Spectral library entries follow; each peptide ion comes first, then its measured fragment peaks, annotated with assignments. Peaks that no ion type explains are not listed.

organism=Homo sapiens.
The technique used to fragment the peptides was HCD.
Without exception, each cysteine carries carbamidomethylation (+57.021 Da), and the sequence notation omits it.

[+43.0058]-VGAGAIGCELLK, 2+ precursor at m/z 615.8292
143.081 21 b1
147.113 10 y1
200.103 61 b2
257.124 15 internal GAGA
260.196 6 y2
271.140 28 b3
328.161 57 b4
373.280 5 y3
399.196 32 b5
460.186 11 internal IGCE
719.374 100 y6
832.460 63 y7
903.498 19 y8
960.515 71 y9
1088.575 52 y11
Certainty: 99%